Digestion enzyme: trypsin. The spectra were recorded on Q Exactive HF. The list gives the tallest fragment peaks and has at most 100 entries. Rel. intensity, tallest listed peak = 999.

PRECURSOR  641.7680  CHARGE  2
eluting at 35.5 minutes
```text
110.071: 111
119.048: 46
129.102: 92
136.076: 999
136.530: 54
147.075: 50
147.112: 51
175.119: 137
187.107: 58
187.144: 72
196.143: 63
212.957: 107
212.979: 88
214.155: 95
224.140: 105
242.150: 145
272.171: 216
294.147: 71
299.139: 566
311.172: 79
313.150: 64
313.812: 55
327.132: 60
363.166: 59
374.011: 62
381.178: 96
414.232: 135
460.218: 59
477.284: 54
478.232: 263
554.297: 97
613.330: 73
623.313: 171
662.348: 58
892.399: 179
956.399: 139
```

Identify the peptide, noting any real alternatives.
#1 YYDDTFPSM[+15.9949]K (confidence 99%)

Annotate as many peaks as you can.
136.076: imm Y | 299.139: a2 | 478.232: y4 | 892.399: y8-CH4SO | 956.399: y8 | 414.232: y4-CH4SO | 381.178: y3 | 129.102: y1-H2O | 294.147: y2 | 313.150: y5++ | 327.132: b2 | 363.166: y3-H2O | 460.218: y4-H2O | 662.348: y6-CH4SO | 147.112: y1